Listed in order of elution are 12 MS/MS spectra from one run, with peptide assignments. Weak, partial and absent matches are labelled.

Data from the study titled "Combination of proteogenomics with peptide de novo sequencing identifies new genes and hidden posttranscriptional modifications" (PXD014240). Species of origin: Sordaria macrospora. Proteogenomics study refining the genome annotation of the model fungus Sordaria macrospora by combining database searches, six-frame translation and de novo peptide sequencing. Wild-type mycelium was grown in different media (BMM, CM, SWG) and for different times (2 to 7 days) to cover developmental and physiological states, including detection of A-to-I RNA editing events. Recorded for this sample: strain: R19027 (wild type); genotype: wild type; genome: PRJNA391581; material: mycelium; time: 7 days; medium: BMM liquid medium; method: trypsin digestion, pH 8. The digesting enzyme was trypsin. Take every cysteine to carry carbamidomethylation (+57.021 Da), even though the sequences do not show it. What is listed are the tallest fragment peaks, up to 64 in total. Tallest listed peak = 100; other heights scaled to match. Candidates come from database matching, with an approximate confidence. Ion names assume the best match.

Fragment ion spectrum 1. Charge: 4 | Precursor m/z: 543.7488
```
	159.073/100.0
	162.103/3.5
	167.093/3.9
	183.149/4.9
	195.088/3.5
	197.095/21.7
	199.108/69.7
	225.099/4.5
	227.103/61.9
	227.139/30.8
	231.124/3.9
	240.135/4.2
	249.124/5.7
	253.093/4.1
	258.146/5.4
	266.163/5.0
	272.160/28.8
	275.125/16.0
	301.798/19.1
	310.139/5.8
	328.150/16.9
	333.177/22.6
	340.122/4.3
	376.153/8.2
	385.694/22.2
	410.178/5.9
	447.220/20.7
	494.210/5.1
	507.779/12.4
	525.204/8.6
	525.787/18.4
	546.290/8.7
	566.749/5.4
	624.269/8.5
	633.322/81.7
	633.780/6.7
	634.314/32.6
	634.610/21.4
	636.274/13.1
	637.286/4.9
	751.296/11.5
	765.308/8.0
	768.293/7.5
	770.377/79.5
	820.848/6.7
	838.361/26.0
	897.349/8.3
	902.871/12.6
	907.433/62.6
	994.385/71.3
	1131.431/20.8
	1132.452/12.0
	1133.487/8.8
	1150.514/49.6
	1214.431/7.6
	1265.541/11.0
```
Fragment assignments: 333.177 y3+ +GEK, 167.093 y3++, 447.220 y4+ +N, 546.290 y5+ +V, 633.322 y6+ +S, 770.377 y7+ +H, 385.694 y7++, 907.433 y8+ +H, 272.160 b3+ +SAL, 1150.514 b12+, 1265.541 b13+ +D, 258.146 y2-H2O+, 1133.487 b12-NH3+, 566.749 b12-H2O++, 624.269 b13-H2O++, 310.139 internal PET-H2O, 328.150 internal PET
Candidate peptides:
1. SALPETN[Deamidated]GHNGADHHSVNGEK - 45%
2. SALPETNGHN[Deamidated]GADHHSVNGEK - 45%

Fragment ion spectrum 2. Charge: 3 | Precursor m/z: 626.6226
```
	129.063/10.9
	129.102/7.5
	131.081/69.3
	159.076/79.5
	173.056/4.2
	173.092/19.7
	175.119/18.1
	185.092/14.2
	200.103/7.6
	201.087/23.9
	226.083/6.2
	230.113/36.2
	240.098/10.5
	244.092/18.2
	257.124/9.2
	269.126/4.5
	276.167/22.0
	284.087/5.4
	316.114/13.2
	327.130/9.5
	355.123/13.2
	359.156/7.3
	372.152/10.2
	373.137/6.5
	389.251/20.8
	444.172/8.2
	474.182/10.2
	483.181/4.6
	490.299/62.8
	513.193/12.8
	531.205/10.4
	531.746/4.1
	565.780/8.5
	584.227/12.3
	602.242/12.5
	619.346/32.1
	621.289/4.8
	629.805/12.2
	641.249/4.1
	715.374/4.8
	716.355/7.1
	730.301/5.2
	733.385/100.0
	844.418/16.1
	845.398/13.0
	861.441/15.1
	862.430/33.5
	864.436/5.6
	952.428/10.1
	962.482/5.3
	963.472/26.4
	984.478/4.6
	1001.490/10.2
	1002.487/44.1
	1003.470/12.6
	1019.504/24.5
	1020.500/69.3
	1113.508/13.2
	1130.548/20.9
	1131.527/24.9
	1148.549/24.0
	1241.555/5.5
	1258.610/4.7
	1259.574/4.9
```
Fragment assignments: 175.119 y1+ +R, 276.167 y2+ +T, 389.251 y3+ +L, 490.299 y4+ +T, 619.346 y5+ +E, 733.385 y6+ +N, 862.430 y7+ +Q[Deamidated], 963.472 y8+ +T, 1020.500 y9+ +G, 1148.549 y10+ +Q, 159.076 b2+ +SA, 230.113 b3+ +A, 359.156 b4+ +E, 474.182 b5+ +D, 531.205 b6+ +G, 602.242 b7+ +A, 730.301 b8+ +Q, 715.374 y6-H2O+, 716.355 y6-NH3+, 844.418 y7-H2O+, 845.398 y7-NH3+, 1002.487 y9-H2O+, 1003.470 y9-NH3+, 1130.548 y10-H2O+, 1131.527 y10-NH3+, 565.780 y10-H2O++, 1258.610 y11-H2O+, 629.805 y11-H2O++, 513.193 b6-H2O+, 584.227 b7-H2O+, 131.081 a2+, 173.056 internal DG, 173.092 internal AE-CO, 200.103 internal AQ, 201.087 internal AE, 244.092 internal Q[Deamidated]N, 257.124 internal QQ, 316.114 internal AED, 355.123 internal Q[Deamidated]NE-H2O, 372.152 internal DGAQ, 373.137 internal Q[Deamidated]NE
Candidate peptides:
1. SAAEDGAQQGTQ[Deamidated]NETLTR - 95%
Precursor mass error: +3.2 ppm
Bonds covered: 16 of 17

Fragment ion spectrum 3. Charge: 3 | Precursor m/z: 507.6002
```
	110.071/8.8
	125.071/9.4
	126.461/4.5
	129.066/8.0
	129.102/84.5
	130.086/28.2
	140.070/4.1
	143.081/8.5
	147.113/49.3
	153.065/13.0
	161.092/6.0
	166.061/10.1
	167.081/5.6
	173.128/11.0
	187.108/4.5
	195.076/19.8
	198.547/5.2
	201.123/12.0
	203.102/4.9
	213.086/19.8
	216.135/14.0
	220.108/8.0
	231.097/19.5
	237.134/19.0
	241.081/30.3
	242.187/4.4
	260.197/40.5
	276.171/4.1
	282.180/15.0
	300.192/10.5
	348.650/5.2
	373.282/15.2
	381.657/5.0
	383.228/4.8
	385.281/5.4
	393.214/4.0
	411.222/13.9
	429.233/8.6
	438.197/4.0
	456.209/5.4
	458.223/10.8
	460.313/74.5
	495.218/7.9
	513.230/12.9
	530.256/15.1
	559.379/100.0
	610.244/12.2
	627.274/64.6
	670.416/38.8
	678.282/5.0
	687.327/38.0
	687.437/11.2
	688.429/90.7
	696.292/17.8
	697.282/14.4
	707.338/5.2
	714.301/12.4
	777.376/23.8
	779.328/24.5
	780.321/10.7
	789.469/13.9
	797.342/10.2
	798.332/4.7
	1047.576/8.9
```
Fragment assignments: 147.113 y1+ +K, 260.197 y2+ +I, 373.282 y3+ +L, 460.313 y4+ +S, 559.379 y5+ +V, 688.429 y6+ +Q[Deamidated], 789.469 y7+ +T, 1047.576 y10+ +GNS, 129.102 y1-H2O+, 130.086 y1-NH3+, 242.187 y2-H2O+, 670.416 y6-H2O+, 241.081 b2-H2O+, 456.209 b4-H2O+, 513.230 b5-H2O+, 627.274 b6-H2O+, 714.301 b7-H2O+, 231.097 a2+, 173.128 internal SL-CO, 187.108 internal VS, 201.123 internal SL, 216.135 internal SK, 282.180 internal VSL-H2O, 300.192 internal VSL, 429.233 internal Q[Deamidated]VSL
Candidate peptides:
1. EESKGNSTQ[Deamidated]VSLIK - 95%
Precursor mass error: +3.8 ppm
Bonds covered: 8 of 13

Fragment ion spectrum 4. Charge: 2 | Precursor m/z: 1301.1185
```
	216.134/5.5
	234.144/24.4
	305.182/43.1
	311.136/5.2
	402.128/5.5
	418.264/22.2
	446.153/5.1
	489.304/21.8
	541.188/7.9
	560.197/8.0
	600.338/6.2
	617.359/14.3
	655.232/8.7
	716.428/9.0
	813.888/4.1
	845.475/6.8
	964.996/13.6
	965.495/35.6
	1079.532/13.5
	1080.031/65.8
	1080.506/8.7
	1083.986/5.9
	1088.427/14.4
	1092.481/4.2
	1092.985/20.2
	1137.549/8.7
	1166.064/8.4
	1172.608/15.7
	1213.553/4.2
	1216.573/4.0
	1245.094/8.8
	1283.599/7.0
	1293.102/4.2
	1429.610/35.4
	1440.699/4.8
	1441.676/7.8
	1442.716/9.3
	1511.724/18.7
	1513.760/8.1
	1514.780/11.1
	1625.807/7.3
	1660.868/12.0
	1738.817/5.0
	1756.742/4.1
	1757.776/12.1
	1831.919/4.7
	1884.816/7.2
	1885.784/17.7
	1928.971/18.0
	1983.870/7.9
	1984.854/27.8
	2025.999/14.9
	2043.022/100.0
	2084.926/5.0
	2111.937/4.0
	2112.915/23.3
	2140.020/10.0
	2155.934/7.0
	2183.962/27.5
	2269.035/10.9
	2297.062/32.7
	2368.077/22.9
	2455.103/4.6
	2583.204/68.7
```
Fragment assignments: 234.144 y2+ +SK, 305.182 y3+ +A, 418.264 y4+ +I, 489.304 y5+ +A, 617.359 y6+ +Q, 716.428 y7+ +V, 845.475 y8+ +E, 1172.608 y11+ +PTE, 1660.868 y15+, 1831.919 y17+ +GN, 1928.971 y18+ +P, 964.996 y18++, 2043.022 y19+ +N, 1079.532 y20++ +D, 1088.427 b11+, 1429.610 b14+ +ANR, 1756.742 b17+ +PTE, 1885.784 b18+ +E, 1984.854 b19+ +V, 2112.915 b20+ +Q, 2183.962 b21+ +A, 1092.481 b21++, 2297.062 b22+ +I, 2368.077 b23+ +A, 2455.103 b24+ +S, 216.134 y2-H2O+, 600.338 y6-NH3+, 2025.999 y19-NH3+, 2140.020 y20-H2O+, 655.232 b7-H2O+, 1083.986 b21-NH3++, 2084.926 a20+, 2269.035 a22+
Candidate peptides:
1. [Carbamyl]-AGTGNDNPGNFANRPTEEVQAIASK - 30%

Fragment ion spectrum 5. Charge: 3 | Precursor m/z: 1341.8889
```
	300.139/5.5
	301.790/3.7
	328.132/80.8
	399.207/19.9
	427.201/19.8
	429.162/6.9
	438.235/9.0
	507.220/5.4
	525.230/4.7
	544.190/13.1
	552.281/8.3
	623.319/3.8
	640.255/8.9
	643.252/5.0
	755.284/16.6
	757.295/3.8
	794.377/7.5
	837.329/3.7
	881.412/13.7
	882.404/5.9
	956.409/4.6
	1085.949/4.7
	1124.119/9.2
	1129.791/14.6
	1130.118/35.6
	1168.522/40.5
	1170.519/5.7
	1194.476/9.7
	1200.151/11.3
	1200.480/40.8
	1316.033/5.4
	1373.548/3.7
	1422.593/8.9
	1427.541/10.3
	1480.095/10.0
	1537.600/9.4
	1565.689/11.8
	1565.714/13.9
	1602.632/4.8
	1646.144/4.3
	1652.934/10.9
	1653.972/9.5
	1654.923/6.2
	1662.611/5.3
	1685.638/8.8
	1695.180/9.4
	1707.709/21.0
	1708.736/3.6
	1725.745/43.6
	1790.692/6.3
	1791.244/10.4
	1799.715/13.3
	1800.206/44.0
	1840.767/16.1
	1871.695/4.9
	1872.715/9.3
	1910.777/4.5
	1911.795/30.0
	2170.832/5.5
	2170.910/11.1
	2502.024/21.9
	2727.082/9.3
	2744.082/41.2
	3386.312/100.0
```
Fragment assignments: none
Candidate peptides: unknown

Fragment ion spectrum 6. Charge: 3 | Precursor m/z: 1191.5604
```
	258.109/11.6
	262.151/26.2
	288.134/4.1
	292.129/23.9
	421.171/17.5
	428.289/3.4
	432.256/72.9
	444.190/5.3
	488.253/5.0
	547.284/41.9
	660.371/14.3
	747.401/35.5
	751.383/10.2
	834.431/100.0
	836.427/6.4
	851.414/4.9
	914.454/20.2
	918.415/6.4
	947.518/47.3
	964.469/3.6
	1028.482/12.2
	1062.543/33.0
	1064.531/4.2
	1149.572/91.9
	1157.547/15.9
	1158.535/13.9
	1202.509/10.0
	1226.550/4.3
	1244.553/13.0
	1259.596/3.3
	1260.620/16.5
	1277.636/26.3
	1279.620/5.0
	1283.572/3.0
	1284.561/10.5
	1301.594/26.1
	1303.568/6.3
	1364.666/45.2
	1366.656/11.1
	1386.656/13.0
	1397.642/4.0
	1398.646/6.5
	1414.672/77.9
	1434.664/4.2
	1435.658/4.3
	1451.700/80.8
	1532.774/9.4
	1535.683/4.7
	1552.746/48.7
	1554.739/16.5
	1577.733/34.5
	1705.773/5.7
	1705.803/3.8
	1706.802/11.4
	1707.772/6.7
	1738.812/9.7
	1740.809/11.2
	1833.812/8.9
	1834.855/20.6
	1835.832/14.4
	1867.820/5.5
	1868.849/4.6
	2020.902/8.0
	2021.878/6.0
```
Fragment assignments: 262.151 y2+ +SR, 432.256 y4+ +GL, 547.284 y5+ +D, 660.371 y6+ +I, 747.401 y7+ +S, 834.431 y8+ +S, 947.518 y9+ +I, 1062.543 y10+ +D, 1149.572 y11+ +S, 1277.636 y12+ +Q, 1364.666 y13+ +S, 1451.700 y14+ +S, 1552.746 y15+ +T, 1738.812 y16+ +W, 1158.535 y30+++, 751.383 b6+, 914.454 b7+ +Y, 1028.482 b8+ +N, 1157.547 b9+ +E, 1244.553 b10+ +S, 1301.594 b11+ +G, 1414.672 b12+ +I, 1577.733 b13+ +Y, 1705.803 b14+ +Q, 1834.855 b15+ +E, 2020.902 b16+ +W, 1260.620 y12-NH3+, 1434.664 y14-NH3+, 1535.683 y27-NH3++, 1226.550 b10-H2O+, 1283.572 b11-H2O+, 1284.561 b11-NH3+, 1397.642 b12-NH3+, 258.109 internal QE, 288.134 internal WT, 292.129 internal YQ, 421.171 internal YQE, 444.190 internal QEW, 1398.646 b12-NH3+ iso1, 1435.658 y14-NH3+ iso1
Candidate peptides:
1. VIAW[Oxidation]QHYNESGIYQEWTSSQSDISSIDGLSR - 60%
2. VIAWQH[Oxidation]YNESGIYQEWTSSQSDISSIDGLSR - 5%

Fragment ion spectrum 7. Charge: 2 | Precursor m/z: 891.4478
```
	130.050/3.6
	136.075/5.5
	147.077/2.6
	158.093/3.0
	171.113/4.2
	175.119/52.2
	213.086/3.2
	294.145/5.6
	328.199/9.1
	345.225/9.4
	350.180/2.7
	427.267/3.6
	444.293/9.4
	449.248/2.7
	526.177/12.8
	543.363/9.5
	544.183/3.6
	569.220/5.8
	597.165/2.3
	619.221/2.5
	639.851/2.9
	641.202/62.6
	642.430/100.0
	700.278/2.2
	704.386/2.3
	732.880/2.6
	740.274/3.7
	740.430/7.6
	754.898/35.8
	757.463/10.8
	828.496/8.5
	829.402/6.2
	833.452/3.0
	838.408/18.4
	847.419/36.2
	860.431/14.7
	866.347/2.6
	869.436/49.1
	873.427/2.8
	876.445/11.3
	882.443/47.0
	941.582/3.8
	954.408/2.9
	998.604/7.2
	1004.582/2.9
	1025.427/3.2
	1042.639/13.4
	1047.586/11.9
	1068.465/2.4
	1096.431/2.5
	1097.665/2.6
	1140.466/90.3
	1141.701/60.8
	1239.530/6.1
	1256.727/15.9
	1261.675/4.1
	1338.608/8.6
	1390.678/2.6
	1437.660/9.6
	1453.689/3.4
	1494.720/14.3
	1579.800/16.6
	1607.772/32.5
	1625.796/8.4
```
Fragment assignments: 175.119 y1+ +R, 345.225 y3+ +GI, 444.293 y4+ +V, 543.363 y5+ +V, 642.430 y6+ +V, 757.463 y7+ +D, 828.496 y8+ +A, 941.582 y9+ +I, 1042.639 y10+ +T, 1141.701 y11+ +V, 1256.727 y12+ +D, 704.386 y13++ +E[Cation:Na], 754.898 y14++ +T, 526.177 b5+, 641.202 b6+ +D, 740.274 b7+ +V, 954.408 b9+ +TI, 1025.427 b10+ +A, 1140.466 b11+ +D, 1239.530 b12+ +V, 1338.608 b13+ +V, 1437.660 b14+ +V, 1494.720 b15+ +G, 1607.772 b16+ +I, 158.093 y1-NH3+, 328.199 y3-NH3+, 427.267 y4-NH3+, 740.430 y7-NH3+, 882.443 precursor-H2O++, 171.113 internal GI
Candidate peptides:
1. SGETEDVTIADVVVGIR with a sodium ion in place of a proton (+21.982 Da); the site is not settled - 90%

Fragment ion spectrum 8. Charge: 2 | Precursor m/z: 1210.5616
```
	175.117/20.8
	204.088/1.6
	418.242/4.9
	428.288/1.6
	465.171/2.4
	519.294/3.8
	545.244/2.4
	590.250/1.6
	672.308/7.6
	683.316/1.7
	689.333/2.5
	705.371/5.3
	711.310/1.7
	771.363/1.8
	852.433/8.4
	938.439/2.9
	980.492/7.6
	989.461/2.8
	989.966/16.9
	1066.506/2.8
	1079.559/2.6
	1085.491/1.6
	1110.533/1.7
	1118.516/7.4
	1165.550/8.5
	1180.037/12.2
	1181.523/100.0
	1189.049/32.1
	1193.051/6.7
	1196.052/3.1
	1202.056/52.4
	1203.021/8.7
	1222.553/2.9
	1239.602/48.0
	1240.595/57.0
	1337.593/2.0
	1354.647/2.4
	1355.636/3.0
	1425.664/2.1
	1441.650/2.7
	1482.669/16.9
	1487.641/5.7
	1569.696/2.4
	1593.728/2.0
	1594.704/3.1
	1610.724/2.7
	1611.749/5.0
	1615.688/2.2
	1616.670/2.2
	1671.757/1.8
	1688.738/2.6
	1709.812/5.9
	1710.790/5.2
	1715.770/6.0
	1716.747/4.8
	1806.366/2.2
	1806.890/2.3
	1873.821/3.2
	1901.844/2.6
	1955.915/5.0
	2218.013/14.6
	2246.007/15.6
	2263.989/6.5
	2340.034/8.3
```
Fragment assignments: 175.117 y1+ +R, 418.242 y4+ +GSV, 519.294 y5+ +T, 705.371 y6+ +W, 852.433 y7+ +F, 980.492 y8+ +Q, 1079.559 y9+ +V, 1239.602 y10+ +C, 1354.647 y11+ +D, 1425.664 y12+ +A, 1482.669 y13+ +G, 1610.724 y14+ +Q, 1709.812 y15+ +V, 1955.915 y17+ +FV, 465.171 b5+, 711.310 b7+ +FV, 938.439 b9+ +VQ, 1066.506 b11+ +GA, 1181.523 b12+ +D, 1715.770 b16+, 1901.844 b17+ +W, 2246.007 b21+, 1222.553 y10-NH3+, 1337.593 y11-NH3+, 1593.728 y14-NH3+, 2218.013 y20-NH3+, 683.316 a7+, 1202.056 precursor-NH3++, 1240.595 y10+ iso1
Candidate peptides:
1. ANAGEFVVQGADCVQFWTGSVR and a sodium ion in place of a proton (+21.982 Da), position not fixed by the fragments - 90%

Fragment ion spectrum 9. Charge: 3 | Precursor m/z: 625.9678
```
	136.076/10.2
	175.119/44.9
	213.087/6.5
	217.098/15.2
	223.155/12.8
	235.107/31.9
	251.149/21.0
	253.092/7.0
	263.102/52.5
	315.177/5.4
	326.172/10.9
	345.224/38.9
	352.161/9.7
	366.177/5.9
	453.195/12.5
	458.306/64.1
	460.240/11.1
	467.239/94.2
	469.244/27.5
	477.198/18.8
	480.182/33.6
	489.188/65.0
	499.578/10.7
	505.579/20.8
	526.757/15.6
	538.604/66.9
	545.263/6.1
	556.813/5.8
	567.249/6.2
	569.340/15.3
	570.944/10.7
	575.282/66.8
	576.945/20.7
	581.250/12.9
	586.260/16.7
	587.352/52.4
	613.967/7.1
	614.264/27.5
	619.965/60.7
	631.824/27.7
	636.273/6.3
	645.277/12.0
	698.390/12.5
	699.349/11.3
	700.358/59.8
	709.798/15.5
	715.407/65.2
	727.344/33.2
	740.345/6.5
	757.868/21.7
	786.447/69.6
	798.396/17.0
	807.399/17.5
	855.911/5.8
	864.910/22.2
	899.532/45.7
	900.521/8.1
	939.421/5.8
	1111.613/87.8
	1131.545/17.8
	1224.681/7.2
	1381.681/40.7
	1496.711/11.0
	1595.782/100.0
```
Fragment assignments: 175.119 y1+ +R, 345.224 y3+ +GI, 458.306 y4+ +L, 587.352 y5+ +E, 715.407 y6+ +Q, 786.447 y7+ +A, 899.532 y8+ +L, 526.757 y9++ +D[Cation:Ca], 575.282 y10++ +P, 631.824 y11++ +L, 700.358 y12++ +H, 757.868 y13++ +D, 505.579 y13+++, 807.399 y14++ +V, 538.604 y14+++, 864.910 y15++ +D, 576.945 y15+++, 263.102 b2+ +FD, 477.198 b4+ +VD, 727.344 b6+ +HL, 489.188 b8++ +PD[Cation:Ca], 581.250 b10++ +LA, 645.277 b11++ +Q, 709.798 b12++ +E, 569.340 y5-H2O+, 698.390 y6-NH3+, 1131.545 y10-H2O+, 1381.681 y12-H2O+, 1496.711 y13-H2O+, 1595.782 y14-H2O+, 798.396 y14-H2O++, 855.911 y15-H2O++, 480.182 b8-H2O++, 636.273 b11-H2O++, 235.107 a2+, 699.349 a6+, 619.965 precursor-H2O+++, 223.155 internal HL-CO, 251.149 internal HL, 253.092 internal DH, 352.161 internal VDH, 366.177 internal DHL
Candidate peptides:
1. FDVDHLPDLAQELGIR plus a calcium ion in place of two protons (+37.947 Da), site not determined - 90%

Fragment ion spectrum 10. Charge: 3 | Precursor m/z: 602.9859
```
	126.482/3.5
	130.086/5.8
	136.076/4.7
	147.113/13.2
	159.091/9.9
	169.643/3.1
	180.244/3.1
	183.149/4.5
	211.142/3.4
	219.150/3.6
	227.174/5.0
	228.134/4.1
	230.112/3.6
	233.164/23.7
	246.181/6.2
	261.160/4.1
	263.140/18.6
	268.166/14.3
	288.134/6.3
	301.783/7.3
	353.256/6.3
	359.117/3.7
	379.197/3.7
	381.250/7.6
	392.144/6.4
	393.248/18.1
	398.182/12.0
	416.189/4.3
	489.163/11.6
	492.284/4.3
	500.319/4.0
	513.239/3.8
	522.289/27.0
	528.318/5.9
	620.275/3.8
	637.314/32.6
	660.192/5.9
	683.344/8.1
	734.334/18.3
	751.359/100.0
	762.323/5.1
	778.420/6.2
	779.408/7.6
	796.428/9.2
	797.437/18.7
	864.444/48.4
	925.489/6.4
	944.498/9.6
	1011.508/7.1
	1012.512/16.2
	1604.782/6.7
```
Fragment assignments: 147.113 y1+ +K, 246.181 y2+ +V, 393.248 y3+ +F, 522.289 y4+ +E, 637.314 y5+ +N[Deamidated], 751.359 y6+ +N, 864.444 y7+ +I, 1011.508 y8+ +F, 288.134 b2+ +WT, 416.189 b3+ +Q, 513.239 b4+ +P, 683.344 b6+ +LG, 796.428 b7+ +L, 130.086 y1-NH3+, 734.334 y6-NH3+, 398.182 b3-H2O+, 778.420 b7-H2O+, 779.408 b7-NH3+, 925.489 b8-H2O+, 183.149 internal PL-CO, 211.142 internal PL, 228.134 internal IN, 230.112 internal TQ, 233.164 internal LF-CO, 261.160 internal LF, 268.166 internal PLG, 359.117 internal NN[Deamidated]E, 381.250 internal PLGL, 392.144 internal N[Deamidated]EF, 528.318 internal PLGLF, 159.091 imm. W
Candidate peptides:
1. WTQPLGLFINN[Deamidated]EFVK - 98%
Precursor mass error: +0.4 ppm
Bonds covered: 12 of 14

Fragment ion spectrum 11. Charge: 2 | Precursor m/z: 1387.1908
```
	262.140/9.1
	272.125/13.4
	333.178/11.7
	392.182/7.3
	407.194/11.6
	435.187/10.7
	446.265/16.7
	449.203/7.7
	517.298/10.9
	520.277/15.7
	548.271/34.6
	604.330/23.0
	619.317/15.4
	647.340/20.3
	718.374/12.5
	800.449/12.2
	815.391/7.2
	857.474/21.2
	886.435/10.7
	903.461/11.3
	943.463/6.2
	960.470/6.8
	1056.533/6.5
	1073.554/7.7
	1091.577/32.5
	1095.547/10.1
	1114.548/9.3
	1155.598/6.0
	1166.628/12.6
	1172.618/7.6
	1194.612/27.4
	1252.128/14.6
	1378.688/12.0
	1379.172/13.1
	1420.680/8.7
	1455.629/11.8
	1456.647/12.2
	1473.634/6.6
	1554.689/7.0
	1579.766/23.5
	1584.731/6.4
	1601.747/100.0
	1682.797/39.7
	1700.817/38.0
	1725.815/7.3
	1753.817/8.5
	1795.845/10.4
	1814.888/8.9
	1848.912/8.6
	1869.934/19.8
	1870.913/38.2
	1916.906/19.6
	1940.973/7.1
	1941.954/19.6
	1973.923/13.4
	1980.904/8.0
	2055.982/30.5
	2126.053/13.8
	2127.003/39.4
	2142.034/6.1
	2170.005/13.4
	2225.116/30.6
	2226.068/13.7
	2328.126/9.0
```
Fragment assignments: 262.140 y2+ +DK, 333.178 y3+ +A, 446.265 y4+ +L, 517.298 y5+ +A, 604.330 y6+ +S, 800.449 y8+ +PV, 857.474 y9+ +G, 1091.577 y11+ +AY, 1601.747 y15+, 1700.817 y16+ +V, 1870.913 y18+ +GI, 1941.954 y19+ +A, 2055.982 y20+ +N, 2127.003 y21+ +A, 2226.068 y22+ +V, 272.125 b3+ +GVD, 435.187 b4+ +Y, 548.271 b5+ +L, 647.340 b6+ +V, 718.374 b7+ +A, 903.461 b9+ +NA, 960.470 b10+ +G, 1073.554 b11+ +I, 1172.618 b12+ +V, 1420.680 b14+ +PE[Cation:Na], 1682.797 b16+ +FD, 1753.817 b17+ +A, 1916.906 b18+ +Y, 1973.923 b19+ +G, 2170.005 b21+ +PV, 2328.126 b23+ +SA, 1584.731 y15-NH3+, 815.391 b8-NH3+, 886.435 b9-NH3+, 943.463 b10-NH3+, 1056.533 b11-NH3+, 1155.598 b12-NH3+, 407.194 a4+, 520.277 a5+, 1378.688 precursor-NH3++, 392.182 internal DYL
Candidate peptides:
1. GVDYLVANAGIVPEFDAYGPVSALADK plus a sodium ion in place of a proton (+21.982 Da), site not determined - 90%

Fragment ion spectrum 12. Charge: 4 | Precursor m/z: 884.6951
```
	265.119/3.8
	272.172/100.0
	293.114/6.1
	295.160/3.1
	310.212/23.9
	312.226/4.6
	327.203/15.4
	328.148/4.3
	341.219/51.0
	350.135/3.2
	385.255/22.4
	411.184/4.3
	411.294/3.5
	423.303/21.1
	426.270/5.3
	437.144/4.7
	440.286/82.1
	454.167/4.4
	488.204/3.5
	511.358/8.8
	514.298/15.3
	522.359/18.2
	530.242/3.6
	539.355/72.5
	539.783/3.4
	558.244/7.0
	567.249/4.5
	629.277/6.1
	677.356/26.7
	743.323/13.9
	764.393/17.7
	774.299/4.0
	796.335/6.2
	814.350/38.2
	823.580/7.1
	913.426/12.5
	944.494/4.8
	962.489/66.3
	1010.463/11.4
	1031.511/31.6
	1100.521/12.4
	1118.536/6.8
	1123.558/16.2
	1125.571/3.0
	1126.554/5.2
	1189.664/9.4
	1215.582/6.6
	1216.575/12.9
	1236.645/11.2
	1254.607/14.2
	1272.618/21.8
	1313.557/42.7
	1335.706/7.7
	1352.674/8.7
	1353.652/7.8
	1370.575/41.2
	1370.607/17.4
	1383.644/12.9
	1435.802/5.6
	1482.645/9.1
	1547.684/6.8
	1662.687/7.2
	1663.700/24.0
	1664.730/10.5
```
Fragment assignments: 272.172 y2+ +PR, 385.255 y3+ +I, 514.298 y4+ +E, 677.356 y5+ +Y, 764.393 y6+ +S, 962.489 y8+ +PT, 1370.607 y12+, 1662.687 y14+ +YE, 341.219 b3+ +VQL, 440.286 b4+ +V, 539.355 b5+ +V, 944.494 y8-H2O+, 1031.511 y9-H3PO4+, 1118.536 y10-H3PO4+, 1215.582 y11-H3PO4+, 1272.618 y12-H3PO4+, 511.358 a5+, 265.119 internal YE-CO, 293.114 internal YE, 310.212 internal PVL, 312.226 internal LVV, 328.148 internal PET, 350.135 internal YEG, 558.244 internal PETTE, 629.277 internal PETTEA
Candidate peptides:
1. VQLVVPETTEANAPVLLVYEGPSS[Phospho]PTSYEIPR - 90%
Precursor mass error: -0.6 ppm
Bonds covered: 11 of 31